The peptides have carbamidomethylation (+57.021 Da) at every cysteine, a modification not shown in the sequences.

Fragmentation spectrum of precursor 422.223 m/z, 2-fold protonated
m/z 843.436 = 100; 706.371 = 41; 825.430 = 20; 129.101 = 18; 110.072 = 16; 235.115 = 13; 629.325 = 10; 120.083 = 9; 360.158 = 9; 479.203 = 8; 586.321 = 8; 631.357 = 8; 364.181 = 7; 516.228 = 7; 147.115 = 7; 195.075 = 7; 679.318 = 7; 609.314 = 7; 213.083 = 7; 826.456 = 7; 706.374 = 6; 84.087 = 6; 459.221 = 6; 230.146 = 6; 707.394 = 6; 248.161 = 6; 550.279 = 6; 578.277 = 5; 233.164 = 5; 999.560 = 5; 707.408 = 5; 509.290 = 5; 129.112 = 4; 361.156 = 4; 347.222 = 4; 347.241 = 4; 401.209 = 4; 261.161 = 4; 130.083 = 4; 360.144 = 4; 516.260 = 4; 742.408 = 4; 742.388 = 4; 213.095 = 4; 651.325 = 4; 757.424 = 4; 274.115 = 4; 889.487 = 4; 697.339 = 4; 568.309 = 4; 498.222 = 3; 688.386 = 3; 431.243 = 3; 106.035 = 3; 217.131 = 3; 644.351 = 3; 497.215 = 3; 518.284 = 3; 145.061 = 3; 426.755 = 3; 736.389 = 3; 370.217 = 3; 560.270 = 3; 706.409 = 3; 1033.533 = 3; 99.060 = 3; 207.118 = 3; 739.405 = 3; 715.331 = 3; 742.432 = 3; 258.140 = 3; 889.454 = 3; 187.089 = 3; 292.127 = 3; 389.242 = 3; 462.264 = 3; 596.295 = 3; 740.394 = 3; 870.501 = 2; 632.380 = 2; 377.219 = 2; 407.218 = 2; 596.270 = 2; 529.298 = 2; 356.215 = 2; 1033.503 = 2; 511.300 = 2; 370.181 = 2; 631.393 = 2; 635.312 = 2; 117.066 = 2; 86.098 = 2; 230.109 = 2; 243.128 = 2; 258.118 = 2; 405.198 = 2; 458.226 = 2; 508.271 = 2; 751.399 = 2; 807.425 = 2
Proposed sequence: HPFDVTK (high, 90%)
Molecular formula: C39H58N10O11; Bonds covered: 6 of 6; Protein match: Catalase (katA, P77872); Organism: Helicobacter pylori
Assigned peaks:
147.115	y1
248.161	y2
347.222	y3
462.264	y4
609.314	y5
706.374	y6
235.115	b2
497.215	b4
697.339	b6
129.101	y1-H2O
230.146	y2-H2O
364.181	b3-H2O
479.203	b4-H2O
578.277	b5-H2O
679.318	b6-H2O
843.436	precursor
110.072	imm(H)
120.083	imm(F)

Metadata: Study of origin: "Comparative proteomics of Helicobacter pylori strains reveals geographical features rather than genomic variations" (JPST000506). The sample: organism: Helicobacter pylori. Protease for the digest: trypsin.